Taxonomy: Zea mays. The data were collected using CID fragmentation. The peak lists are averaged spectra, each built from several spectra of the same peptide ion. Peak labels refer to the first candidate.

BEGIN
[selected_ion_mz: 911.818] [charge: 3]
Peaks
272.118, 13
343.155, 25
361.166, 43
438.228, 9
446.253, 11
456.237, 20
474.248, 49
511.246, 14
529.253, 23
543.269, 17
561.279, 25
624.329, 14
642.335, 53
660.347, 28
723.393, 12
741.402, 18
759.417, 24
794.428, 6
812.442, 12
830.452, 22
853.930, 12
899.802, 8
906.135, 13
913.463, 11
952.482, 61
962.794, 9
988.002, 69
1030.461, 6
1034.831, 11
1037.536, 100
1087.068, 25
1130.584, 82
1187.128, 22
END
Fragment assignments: y17 2+ = 952.482, y18 2+ +A = 988.002, y19 2+ +V = 1037.536, y20 2+ +V = 1087.068, y21 2+ +S = 1130.584, y22 2+ +I = 1187.128, b4 = 361.166, b5 +I = 474.248, b6 +S = 561.279, b7 +V = 660.347, b8 +V = 759.417, b9 +A = 830.452, b3-H2O = 272.118, b4-H2O = 343.155, b5-H2O = 456.237, b6-H2O = 543.269, b7-H2O = 642.335, b8-H2O = 741.402, b9-H2O = 812.442, a5 = 446.253, precursor-NH3 3+ = 906.135
Peptide: STTAISVVAPVC(+57.02)YAHLAAAQVSTFLR
Certainty: about even
Lower-ranked matches: none close